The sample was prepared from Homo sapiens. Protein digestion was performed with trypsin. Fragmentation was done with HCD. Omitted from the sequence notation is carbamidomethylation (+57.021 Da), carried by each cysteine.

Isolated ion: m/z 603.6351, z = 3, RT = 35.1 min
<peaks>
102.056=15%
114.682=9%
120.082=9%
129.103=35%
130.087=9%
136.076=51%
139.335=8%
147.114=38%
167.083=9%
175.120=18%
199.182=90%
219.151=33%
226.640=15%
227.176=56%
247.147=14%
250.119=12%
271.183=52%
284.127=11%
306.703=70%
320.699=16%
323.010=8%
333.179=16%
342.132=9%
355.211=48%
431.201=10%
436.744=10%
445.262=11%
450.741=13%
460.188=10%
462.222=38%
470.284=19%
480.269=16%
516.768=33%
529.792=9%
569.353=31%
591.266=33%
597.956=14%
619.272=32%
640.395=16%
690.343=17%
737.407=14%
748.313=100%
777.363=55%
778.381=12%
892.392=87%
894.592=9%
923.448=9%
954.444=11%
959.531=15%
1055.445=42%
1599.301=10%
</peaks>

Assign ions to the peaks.
102.056 -> imm. E; 129.103 -> y1-H2O; 130.087 -> y1-NH3; 136.076 -> imm. Y; 147.114 -> y1; 226.640 -> b5-H2O^2; 320.699 -> b7^2; 333.179 -> y3; 450.741 -> b9-NH3^2; 462.222 -> y4; 470.284 -> b5; 516.768 -> b10^2; 569.353 -> b6; 591.266 -> y5; 597.956 -> prec-NH3^3; 640.395 -> b7; 690.343 -> y6; 737.407 -> b8-NH3; 777.363 -> y7; 892.392 -> y8; 1055.445 -> y9

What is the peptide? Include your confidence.
RGGKAVANYDSVEEGEK
Match probability: 0.99

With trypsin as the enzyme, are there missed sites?
Count: 2. Location: after R1 and K4.

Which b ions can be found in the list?
b5, b6, b7 and b10.